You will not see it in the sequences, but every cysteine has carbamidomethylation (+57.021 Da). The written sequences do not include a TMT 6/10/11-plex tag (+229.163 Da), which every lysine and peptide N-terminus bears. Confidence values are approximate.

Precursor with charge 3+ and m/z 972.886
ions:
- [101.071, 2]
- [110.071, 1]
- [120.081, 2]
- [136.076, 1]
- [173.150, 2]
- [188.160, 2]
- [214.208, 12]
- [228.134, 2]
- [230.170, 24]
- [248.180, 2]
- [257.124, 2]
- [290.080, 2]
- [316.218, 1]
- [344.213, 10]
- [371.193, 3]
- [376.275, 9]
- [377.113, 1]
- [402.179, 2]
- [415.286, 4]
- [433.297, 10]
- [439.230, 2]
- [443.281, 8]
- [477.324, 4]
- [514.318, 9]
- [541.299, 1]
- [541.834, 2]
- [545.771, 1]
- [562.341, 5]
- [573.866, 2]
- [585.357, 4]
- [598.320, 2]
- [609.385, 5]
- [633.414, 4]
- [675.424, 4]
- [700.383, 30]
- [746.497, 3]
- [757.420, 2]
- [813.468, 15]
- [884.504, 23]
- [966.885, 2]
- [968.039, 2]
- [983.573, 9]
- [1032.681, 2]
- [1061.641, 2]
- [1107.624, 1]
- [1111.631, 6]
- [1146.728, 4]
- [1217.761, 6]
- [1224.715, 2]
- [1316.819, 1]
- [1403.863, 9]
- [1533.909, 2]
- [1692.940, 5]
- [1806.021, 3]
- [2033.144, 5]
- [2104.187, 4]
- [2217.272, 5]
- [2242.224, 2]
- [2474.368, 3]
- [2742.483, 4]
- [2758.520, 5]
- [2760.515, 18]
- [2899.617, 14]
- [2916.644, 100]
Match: NVAADIAVQLCESVANKLEGK - very high, 99%
PTMs: only the fixed ones
Elemental formula: C118[13C]12H221N30[15N]3O39S
Cleavages seen: 19 of 20
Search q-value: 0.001
Protein: Signal recognition particle receptor subunit alpha (SRPRA, P08240)
Observed mass: 2915.636 Da
Residues whose order the peaks leave open: C11-E12
Ions assigned: 101.07 -> immonium Q, 228.13 -> int. VQ, 230.17 -> cleaved tag, 290.08 -> int. CE, 316.22 -> a1, 344.21 -> b1, 371.19 -> int. AADI, 376.28 -> y1, 377.11 -> int. CES, 402.18 -> int. QLC, 415.29 -> a2, 433.30 -> y2, 443.28 -> b2, 514.32 -> b3, 562.34 -> y3, 573.87 -> y6++, 585.36 -> b4, 609.39 -> y7++, 675.42 -> y4, 700.38 -> b5, 813.47 -> b6, 884.50 -> b7, 966.89 -> parent-H2O+++, 983.57 -> b8, 1032.68 -> y5, 1111.63 -> b9, 1146.73 -> y6, 1217.76 -> y7, 1224.72 -> b10, 1316.82 -> y8, 1403.86 -> y9, 1692.94 -> y11, 1806.02 -> y12, 2033.14 -> y14, 2104.19 -> y15, 2217.27 -> y16, 2242.22 -> b17, 2474.37 -> y19, 2916.64 -> parent

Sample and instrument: The sample was obtained from Homo sapiens. Recorded for this sample: material: esophageal biopsy; multiplexed: Barrett's esophagus, paired adjacent normal and non-Barrett's control biopsies. Proteins were cut into peptides with trypsin. What were the spectra measured on? Q Exactive HF-X. These are deconvoluted peaks, so an ion of higher charge, the precursor included, can appear at its 1+ m/z.